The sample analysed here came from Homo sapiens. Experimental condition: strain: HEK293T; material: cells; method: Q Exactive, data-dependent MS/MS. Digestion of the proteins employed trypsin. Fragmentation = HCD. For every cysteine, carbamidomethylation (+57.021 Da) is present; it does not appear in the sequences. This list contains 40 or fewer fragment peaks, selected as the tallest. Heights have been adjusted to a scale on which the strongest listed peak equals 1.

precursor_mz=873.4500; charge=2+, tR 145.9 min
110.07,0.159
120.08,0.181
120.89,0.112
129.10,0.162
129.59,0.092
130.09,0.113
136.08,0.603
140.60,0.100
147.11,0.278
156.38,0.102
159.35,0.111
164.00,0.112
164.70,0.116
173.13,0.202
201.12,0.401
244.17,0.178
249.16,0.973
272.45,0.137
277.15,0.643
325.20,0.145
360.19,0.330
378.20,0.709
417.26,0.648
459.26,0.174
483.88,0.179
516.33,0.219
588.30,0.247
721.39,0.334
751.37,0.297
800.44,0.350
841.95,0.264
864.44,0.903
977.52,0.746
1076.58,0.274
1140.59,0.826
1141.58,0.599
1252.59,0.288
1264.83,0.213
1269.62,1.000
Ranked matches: {"LYTVEYLSNM(+15.99)VGGRK": "very high"}
Theoretical neutral mass: 1744.8818 Da
Bond coverage: 9 of 14
Source protein: Bleomycin hydrolase (BLMH, Q13867)
Protein positions: 283-297
Residues the ladder does not order: L1-Y2, S8-M10, G12-R14
Peak annotations:
1269.62,y11
249.16,a2
864.44,y8
1140.59,y10
977.52,y9
378.20,b3
417.26,y4
277.15,b2
136.08,imm. Y
201.12,internal TV
800.44,y8-CH4SO
360.19,b3-H2O
751.37,b6-H2O
1252.59,y11-NH3
147.11,y1
1076.58,y10-CH4SO
588.30,b5-H2O
516.33,y5
173.13,internal TV-CO
459.26,b4-H2O
129.10,y1-H2O
130.09,y1-NH3